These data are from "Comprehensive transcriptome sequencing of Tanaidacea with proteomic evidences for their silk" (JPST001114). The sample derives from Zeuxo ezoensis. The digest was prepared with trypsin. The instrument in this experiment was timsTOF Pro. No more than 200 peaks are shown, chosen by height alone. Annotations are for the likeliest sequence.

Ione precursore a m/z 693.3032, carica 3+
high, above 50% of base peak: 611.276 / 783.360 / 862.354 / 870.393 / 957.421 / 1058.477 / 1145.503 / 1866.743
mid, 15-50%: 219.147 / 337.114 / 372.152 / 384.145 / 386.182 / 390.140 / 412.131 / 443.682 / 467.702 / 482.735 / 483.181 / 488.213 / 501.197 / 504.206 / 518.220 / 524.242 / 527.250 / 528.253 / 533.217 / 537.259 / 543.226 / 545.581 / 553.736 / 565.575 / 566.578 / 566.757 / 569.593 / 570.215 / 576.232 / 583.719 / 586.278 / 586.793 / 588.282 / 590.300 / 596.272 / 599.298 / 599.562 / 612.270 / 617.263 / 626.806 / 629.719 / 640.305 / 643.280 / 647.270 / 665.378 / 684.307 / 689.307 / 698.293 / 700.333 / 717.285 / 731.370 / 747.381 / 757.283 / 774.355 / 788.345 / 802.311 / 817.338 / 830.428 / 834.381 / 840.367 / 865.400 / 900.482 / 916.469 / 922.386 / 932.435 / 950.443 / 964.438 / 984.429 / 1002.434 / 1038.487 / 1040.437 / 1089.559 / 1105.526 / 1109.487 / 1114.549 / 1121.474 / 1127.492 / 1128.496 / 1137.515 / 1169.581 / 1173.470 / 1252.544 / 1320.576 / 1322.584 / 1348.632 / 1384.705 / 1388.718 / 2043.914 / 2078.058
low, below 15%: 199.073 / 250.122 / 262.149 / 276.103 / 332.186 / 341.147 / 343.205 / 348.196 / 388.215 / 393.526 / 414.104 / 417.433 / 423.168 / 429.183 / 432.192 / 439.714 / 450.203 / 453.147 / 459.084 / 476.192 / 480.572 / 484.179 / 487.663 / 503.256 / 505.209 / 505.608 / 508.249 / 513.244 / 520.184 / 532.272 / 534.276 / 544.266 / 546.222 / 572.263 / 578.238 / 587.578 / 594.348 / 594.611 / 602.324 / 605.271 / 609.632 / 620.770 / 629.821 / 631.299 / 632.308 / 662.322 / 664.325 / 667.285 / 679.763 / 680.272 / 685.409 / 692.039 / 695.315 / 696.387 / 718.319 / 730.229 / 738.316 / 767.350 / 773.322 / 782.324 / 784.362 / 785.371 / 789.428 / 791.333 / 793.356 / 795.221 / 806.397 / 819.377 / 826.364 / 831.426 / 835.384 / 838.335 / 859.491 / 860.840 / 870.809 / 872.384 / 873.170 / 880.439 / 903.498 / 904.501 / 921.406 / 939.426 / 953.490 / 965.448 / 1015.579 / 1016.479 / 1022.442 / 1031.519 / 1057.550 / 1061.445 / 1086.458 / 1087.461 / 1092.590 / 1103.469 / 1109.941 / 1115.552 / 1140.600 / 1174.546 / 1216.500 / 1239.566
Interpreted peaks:
* 262.15 = y2
* 524.24 = y4
* 611.28 = y5
* 783.36 = y7
* 870.39 = y8
* 957.42 = y9
* 1058.48 = y10
* 1145.50 = y11
* 518.22 = b5
* 631.30 = b6
* 791.33 = b7
* 1121.47 = b11
* 939.43 = y9-H2O
* 1127.49 = y11-H2O
* 872.38 = y17-H2O++
* 199.07 = b2-NH3
* 501.20 = b5-NH3
* 773.32 = b7-H2O
* 1002.43 = b10-H2O
* 1103.47 = b11-H2O
* 390.14 = int(C(cam)AAS)
* 784.36 = y7 iso1
* 785.37 = y7 iso2
* 1128.50 = y11-H2O iso1
Possible identities:
1) QSTSNIC(cam)AASTSSTASFDSR | probable
Mods: carbamidomethylation on C7
Chemical formula: C81H132N26O36S
Calculated monoisotopic mass: 2076.9018 Da
Backbone bonds with an ion: 11 of 19
Precursor neutral mass: 2076.888 Da